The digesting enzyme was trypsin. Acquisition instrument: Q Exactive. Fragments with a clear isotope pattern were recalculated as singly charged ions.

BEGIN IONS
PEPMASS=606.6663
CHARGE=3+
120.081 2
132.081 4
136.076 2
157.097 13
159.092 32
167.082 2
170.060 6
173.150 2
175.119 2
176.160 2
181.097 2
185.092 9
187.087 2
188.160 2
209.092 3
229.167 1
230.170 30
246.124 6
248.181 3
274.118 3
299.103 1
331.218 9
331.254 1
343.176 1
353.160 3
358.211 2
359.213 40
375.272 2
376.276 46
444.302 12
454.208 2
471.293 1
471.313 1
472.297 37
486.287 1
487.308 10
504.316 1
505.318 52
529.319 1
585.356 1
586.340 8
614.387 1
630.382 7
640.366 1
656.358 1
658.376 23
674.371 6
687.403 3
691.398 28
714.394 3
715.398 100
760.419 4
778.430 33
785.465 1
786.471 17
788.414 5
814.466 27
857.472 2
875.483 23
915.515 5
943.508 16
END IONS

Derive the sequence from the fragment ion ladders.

The precursor, m/z 606.6663 with charge state 3+, has neutral mass 1816.977 Da.

y series, read from the C-terminus, starting from water plus a proton (19.018):
y1 376.276: +357.258 = K(+229.16)
y2 505.318: +129.042 = E
y3 691.398: +186.080 = W
y4 778.430: +87.032 = S
y5 875.483: +97.053 = P
Last y -> MH+ (whole peptide): 942.50 = unidentified residues

Stepping through the b ions from the N-terminus, beginning from a proton (1.007):
b1 359.213: +358.206 = E with the terminal +229.16
b2 472.297: +113.084 = L/I
b3 658.376: +186.079 = W
b4 715.398: +57.022 = G
b5 814.466: +99.068 = V
b6 943.508: +129.042 = E

It matches (+229.16)-EIWGVEPSWEK(+229.16), which is 1816.977 Da by calculation. These steps cannot tell L from I.

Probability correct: 99%
Annotated peaks: GV internal = 157.097; Imm-W = 159.092; PS-H2O internal = 167.082; PS internal = 185.092; cleaved tag = 230.170; SW-CO internal = 246.124; SW internal = 274.118; a1 = 331.218; WGV internal = 343.176; b1 = 359.213; y1 = 376.276; a2 = 444.302; b2 = 472.297; y2-H2O = 487.308; y2 = 505.318; a3 = 630.382; b3-H2O = 640.366; b3 = 658.376; y3-NH3 = 674.371; a4 = 687.403; y3 = 691.398; b4 = 715.398; y4-H2O = 760.419; y4 = 778.430; a5 = 786.471; b5 = 814.466; y5-H2O = 857.472; y5 = 875.483; a6 = 915.515; b6 = 943.508